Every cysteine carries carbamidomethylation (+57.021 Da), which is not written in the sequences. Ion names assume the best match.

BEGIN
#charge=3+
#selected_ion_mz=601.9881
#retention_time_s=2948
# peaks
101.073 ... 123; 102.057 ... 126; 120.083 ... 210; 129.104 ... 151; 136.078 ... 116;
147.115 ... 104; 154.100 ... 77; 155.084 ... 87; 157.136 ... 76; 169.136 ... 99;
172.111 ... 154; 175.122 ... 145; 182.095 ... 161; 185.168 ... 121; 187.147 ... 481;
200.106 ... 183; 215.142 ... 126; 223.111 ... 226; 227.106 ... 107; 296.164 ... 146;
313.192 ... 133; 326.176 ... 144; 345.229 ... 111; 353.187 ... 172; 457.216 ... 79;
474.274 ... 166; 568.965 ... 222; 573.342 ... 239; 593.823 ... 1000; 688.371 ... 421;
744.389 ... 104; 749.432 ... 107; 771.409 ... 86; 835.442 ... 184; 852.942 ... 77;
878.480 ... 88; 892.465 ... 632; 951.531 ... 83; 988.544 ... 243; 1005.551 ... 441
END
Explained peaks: 568.965 [y14 3+], 129.104 [y1-H2O], 326.176 [b3], 102.057 [imm(E)], 101.073 [imm(Q)], 749.432 [y6], 147.115 [y1], 169.136 [a2], 878.480 [y7], 852.942 [y14 2+]
First choice: VPEVMIEQETEMLKK - 90%
PTMs: none
Precursor error: +14.8 ppm
Matched intensity: 16%
Bond coverage: 5 of 14
Protein: Trigger factor (tig, A0A1D2L5E3)
Residues: 303-317

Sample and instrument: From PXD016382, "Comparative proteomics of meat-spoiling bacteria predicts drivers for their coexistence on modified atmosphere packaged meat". Sample details: material: bacterial cells; medium: meat simulation medium; time: exponential growth phase. The protease here was trypsin. Spectra from Q Exactive HF-X, fragmentation method HCD.